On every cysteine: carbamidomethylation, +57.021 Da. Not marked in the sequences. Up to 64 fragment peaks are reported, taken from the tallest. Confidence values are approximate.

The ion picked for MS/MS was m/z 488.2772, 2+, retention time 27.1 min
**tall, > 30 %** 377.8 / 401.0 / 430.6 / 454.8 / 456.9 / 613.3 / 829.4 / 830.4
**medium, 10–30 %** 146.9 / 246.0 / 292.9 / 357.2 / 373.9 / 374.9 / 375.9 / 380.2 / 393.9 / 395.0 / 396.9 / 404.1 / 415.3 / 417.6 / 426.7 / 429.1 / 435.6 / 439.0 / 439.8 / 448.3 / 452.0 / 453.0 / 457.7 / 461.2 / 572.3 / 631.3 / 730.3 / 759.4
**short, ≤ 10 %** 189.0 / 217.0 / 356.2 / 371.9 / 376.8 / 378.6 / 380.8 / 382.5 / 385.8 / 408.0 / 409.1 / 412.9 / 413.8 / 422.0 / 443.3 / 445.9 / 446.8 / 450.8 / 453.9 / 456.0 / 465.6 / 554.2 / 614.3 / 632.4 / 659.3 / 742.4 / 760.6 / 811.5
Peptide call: SEKKVSAVQ
Estimated probability: 0.99
Mods: none
Molecular formula: C41H74N12O15
Calculated monoisotopic mass: 974.5397 Da
Precursor mass error: +0.2 ppm
Explained intensity: 32%
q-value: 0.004
Protein match: Heat shock protein 60, mitochondrial (hsp60, Q09864)
Position in protein: 254-262
Labelled peaks:
146.9 y1
189.0 a2
217.0 b2
246.0 y2
380.2 y7 2+
404.1 y4
554.2 b5-H2O
572.3 b5
631.3 y6
632.4 y6 iso1
659.3 b6
730.3 b7
742.4 y7-NH3
759.4 y7
760.6 y7 iso1
829.4 b8
830.4 b8 iso1

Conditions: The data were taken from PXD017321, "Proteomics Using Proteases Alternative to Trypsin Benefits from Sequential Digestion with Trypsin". Source organism: Schizosaccharomyces pombe OY26. Conditions of this sample: strain: oy26; material: whole cell lysate; extract: in-gel digest with AspN. The digestion used Asp-N. MS instrument: LTQ Orbitrap Elite | fragmentation: CID. MS2 resolution: low (0.5 m/z tolerance).